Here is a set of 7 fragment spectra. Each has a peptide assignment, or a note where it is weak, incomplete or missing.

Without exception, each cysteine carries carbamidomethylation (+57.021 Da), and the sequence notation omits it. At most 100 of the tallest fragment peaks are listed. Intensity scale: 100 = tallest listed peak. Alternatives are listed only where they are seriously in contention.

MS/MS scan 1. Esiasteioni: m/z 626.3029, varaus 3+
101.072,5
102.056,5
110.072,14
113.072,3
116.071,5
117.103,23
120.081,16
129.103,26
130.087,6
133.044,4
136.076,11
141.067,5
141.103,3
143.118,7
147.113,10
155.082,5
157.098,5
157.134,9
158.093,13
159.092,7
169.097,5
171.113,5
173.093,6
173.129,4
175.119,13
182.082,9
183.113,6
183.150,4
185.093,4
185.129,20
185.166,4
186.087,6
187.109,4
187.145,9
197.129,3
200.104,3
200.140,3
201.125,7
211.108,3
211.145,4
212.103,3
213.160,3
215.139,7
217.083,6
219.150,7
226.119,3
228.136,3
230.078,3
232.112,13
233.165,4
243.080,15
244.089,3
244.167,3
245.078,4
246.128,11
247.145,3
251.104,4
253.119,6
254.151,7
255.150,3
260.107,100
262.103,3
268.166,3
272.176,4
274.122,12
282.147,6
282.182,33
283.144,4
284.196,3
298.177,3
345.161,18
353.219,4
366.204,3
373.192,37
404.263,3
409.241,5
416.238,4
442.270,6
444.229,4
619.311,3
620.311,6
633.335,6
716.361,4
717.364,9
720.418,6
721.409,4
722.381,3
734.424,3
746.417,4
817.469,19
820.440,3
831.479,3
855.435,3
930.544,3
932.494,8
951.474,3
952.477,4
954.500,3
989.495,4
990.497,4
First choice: LNDEVNEEWINDKTR isolated at M+2 (confidence 70%)
Observed mass: 1875.887 Da (M+2 peak)
Peak annotations: Imm-E at 102.056; y1-NH3 at 158.093; Imm-W at 159.092; y1 at 175.119; a2 at 200.140; b2-NH3 at 211.108; b2 at 228.136; y3 at 404.263; y5 at 633.335; y6 at 746.417; y7 at 932.494

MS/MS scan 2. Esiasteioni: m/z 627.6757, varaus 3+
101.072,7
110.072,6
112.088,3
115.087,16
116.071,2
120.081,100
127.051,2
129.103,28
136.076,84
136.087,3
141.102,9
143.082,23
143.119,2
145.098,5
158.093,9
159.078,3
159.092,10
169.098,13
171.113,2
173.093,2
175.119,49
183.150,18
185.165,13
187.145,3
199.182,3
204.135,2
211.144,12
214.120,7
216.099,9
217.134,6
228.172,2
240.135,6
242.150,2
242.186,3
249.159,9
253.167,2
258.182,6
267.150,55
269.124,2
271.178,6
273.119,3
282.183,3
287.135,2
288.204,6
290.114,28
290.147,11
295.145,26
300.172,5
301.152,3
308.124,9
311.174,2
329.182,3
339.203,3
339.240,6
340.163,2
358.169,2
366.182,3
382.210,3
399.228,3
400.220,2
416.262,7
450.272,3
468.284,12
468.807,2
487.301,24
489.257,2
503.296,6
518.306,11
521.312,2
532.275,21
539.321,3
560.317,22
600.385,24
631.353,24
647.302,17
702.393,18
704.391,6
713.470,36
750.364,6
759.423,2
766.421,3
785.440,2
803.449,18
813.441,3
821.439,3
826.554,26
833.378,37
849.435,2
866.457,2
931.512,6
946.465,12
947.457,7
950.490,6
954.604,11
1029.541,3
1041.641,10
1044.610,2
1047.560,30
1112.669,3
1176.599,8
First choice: FFAPLKEPFTAAGSQLR isolated at M+1 (confidence 99%)
PTMs: none
Bonds covered: 11 of 16
Observed mass: 1880.005 Da (M+1 peak)
Peak annotations: Imm-Q at 101.072; Imm-R-NH3 at 112.088; Imm-F at 120.081; y1-NH3 at 158.093; y1 at 175.119; int(AGS) at 216.099; a2 at 267.150; y2-NH3 at 271.178; int(GSQ) at 273.119; int(APL) at 282.183; int(AAGS) at 287.135; y2 at 288.204; b2 at 295.145; int(TAAG) at 301.152; int(SQL-H2O) at 311.174; int(SQL) at 329.182; int(PLK) at 339.240; b3 at 366.182; y3 at 416.262; int(PLKE) at 468.284; y4 at 503.296; y5 at 560.317; y6 at 631.353; y7 at 702.393; y10-H2O at 1029.541; y10 at 1047.560; y11 at 1176.599

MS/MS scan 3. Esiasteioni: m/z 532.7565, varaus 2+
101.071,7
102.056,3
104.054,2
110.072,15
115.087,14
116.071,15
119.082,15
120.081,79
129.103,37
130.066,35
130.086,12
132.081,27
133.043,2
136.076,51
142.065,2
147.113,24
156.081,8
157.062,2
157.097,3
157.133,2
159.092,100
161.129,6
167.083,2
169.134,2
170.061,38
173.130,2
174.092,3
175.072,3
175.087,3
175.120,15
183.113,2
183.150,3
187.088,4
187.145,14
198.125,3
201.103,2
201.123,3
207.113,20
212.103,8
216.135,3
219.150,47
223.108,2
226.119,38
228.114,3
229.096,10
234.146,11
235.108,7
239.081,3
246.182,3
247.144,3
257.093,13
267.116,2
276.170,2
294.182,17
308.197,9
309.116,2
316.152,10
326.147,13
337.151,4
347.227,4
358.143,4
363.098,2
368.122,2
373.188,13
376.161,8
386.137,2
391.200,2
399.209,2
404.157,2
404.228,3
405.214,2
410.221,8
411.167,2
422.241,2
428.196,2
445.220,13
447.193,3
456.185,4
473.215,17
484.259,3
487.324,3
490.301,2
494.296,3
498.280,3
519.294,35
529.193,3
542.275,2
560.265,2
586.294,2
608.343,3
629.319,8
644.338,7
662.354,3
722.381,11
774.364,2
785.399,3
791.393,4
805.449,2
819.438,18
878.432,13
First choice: WSEE[+14.0157]PQFK (confidence 75%)
Observed mass: 1063.498 Da
Peak annotations: Imm-Q at 101.071; Imm-E at 102.056; Imm-F at 120.081; y1-H2O at 129.103; y1-NH3 at 130.086; y1 at 147.113; Imm-W at 159.092; y2-H2O at 276.170; y2 at 294.182; int(PQF) at 373.188; y3-H2O at 404.228; y3-NH3 at 405.214; y3 at 422.241; y4 at 519.294; y5-H2O at 644.338; y5 at 662.354; y6-NH3 at 774.364; y6 at 791.393; y7 at 878.432

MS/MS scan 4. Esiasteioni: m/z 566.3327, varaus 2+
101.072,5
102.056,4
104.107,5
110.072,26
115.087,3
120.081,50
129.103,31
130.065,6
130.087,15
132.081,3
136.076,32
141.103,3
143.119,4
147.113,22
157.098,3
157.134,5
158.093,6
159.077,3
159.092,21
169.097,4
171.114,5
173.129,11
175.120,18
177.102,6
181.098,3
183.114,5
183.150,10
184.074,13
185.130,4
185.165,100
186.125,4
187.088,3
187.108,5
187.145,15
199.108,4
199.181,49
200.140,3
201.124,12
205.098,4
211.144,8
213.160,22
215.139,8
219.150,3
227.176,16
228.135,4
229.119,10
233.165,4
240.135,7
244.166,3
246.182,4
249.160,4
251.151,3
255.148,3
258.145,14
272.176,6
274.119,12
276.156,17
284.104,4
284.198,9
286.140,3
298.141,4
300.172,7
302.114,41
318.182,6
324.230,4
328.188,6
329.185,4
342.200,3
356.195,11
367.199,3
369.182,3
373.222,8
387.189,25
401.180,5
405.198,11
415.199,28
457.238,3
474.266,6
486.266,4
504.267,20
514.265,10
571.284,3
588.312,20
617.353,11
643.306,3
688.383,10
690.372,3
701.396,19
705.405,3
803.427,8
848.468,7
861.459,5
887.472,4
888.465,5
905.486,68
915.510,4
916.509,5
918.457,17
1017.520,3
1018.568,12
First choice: ILGFLNTPTR (confidence 99%)
PTMs: none
Bonds covered: 8 of 9
Observed mass: 1130.651 Da
Peak annotations: Imm-F at 120.081; y1-NH3 at 158.093; y1 at 175.120; a2 at 199.181; b2 at 227.176; b3 at 284.198; int(LGF) at 318.182; int(LNT) at 329.185; y6-H2O 2+ at 342.200; y3-NH3 at 356.195; y3 at 373.222; y4-NH3 at 457.238; y4 at 474.266; y5-NH3 at 571.284; y5 at 588.312; y6 at 701.396; y7 at 848.468; y8-H2O at 887.472; y8-NH3 at 888.465; y8 at 905.486; y9 at 1018.568

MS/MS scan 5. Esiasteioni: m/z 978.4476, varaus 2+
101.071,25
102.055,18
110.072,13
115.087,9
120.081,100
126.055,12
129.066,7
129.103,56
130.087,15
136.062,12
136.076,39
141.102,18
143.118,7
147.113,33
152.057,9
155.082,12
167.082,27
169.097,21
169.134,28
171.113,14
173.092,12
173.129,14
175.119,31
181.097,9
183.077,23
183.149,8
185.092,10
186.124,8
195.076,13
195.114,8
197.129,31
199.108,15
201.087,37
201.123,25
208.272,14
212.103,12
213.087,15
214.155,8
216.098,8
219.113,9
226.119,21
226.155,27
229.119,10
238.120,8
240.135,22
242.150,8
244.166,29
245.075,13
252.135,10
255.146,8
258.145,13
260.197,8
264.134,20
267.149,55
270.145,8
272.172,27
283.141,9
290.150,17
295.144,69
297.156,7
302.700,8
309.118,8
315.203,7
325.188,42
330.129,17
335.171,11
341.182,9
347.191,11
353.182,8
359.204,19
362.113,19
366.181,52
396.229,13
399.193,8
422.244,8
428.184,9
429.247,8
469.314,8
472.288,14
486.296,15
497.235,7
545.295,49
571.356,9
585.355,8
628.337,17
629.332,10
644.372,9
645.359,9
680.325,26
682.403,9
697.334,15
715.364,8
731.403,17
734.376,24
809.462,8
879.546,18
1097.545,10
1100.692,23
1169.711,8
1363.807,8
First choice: QSSLS[+79.9663]FQCQTHVLSPR isolated at M+1 (confidence 60%); alternatively QSS[+79.9663]LSFQCQTHVLSPR isolated at M+1 (confidence 10%)
The site of the modification is ambiguous.
Observed mass: 1954.881 Da (M+1 peak)
Peak annotations under the best match: a1 at 101.071; Imm-H at 110.072; Imm-F at 120.081; y1 at 175.119; b2 at 216.098; y2-NH3 at 255.146; y2 at 272.172; y3 at 359.204; y4 at 472.288; y5 at 571.356; y7 at 809.462; y9 at 1097.545

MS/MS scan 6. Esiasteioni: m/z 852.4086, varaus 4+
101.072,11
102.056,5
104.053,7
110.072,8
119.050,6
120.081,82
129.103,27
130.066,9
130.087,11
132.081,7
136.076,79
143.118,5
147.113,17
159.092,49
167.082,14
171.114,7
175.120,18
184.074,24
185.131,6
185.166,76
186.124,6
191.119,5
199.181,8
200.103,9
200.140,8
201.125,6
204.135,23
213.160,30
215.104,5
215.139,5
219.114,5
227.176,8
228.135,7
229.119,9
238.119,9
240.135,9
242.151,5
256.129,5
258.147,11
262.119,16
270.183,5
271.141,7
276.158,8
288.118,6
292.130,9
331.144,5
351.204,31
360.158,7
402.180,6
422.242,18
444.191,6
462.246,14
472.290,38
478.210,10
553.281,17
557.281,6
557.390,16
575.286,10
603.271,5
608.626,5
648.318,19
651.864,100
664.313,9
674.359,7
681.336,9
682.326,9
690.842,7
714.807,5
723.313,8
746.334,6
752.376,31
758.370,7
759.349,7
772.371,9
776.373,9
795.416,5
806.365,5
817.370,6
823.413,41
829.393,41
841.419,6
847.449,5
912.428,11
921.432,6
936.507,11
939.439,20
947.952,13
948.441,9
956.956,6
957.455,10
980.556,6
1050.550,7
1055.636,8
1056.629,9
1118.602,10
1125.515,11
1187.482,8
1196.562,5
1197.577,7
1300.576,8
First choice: VIGSSMVITDGATHVTDSSDYAFNLAAQMAFGK isolated at M+2 (confidence 85%)
PTMs: none
Bonds covered: 14 of 32
Observed mass: 3405.605 Da (M+2 peak)
Peak annotations: Imm-Q at 101.072; Imm-M at 104.053; Imm-H at 110.072; Imm-F at 120.081; y1-H2O at 129.103; y1-NH3 at 130.087; Imm-Y at 136.076; y1 at 147.113; a2 at 185.166; y2-H2O at 186.124; y2 at 204.135; b2 at 213.160; int(IGS-H2O) at 240.135; int(IGS) at 258.147; b3 at 270.183; int(AAQ) at 271.141; int(AQM) at 331.144; y3 at 351.204; int(AAQM) at 402.180; y4 at 422.242; int(QMAF) at 478.210; y5 at 553.281; b6-H2O at 557.281; b6 at 575.286; y6-NH3 at 664.313; b7 at 674.359; y6 at 681.336; y7 at 752.376; y8 at 823.413; y9 at 936.507; y10 at 1050.550; y25-H2O 2+ at 1300.576

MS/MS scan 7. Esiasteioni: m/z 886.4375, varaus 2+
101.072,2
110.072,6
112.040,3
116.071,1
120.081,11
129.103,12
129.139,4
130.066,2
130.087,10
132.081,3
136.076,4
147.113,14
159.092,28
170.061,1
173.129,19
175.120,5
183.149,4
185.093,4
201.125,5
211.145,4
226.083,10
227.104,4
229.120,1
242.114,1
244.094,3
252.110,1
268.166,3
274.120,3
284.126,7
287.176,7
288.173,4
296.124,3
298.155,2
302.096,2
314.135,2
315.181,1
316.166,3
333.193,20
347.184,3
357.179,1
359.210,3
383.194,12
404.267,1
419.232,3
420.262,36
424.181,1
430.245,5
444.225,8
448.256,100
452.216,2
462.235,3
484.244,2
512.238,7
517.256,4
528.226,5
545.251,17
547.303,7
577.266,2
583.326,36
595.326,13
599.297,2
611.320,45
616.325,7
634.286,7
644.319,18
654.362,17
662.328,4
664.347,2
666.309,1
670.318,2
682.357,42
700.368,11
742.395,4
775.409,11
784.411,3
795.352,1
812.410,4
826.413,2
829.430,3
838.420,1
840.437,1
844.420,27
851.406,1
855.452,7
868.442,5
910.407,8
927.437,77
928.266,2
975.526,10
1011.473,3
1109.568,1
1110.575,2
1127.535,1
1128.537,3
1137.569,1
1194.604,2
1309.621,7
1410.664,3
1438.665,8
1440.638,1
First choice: RMGAEVPADPLGDEWK isolated at M+1 (confidence 90%)
PTMs: none
Bonds covered: 9 of 15
Observed mass: 1770.860 Da (M+1 peak)
Peak annotations: y1-H2O at 129.103; y1-NH3 at 130.087; y1 at 147.113; Imm-W at 159.092; int(VPA) at 268.166; int(PAD) at 284.126; int(GDE) at 302.096; y2-H2O at 315.181; y2-NH3 at 316.166; y2 at 333.193; int(GAEV) at 357.179; int(VPAD) at 383.194; y3-H2O at 444.225; y3 at 462.235; int(PLGDE) at 512.238; a5 at 517.256; b5-NH3 at 528.226; b5 at 545.251; y4 at 577.266; a6 at 616.325; y5 at 634.286; b6 at 644.319; a8 at 784.411; b8 at 812.410; y7-H2O at 826.413; y7 at 844.420; b9-NH3 at 910.407; b9 at 927.437; y10 at 1127.535; y10 13C at 1128.537; b11 at 1137.569; b12 at 1194.604; b13 at 1309.621; a14 at 1410.664; b14 at 1438.665

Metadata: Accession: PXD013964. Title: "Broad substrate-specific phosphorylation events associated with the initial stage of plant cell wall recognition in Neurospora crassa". The material is from Neurospora crassa. Protease for the digest: trypsin. Spectrometer: Q Exactive.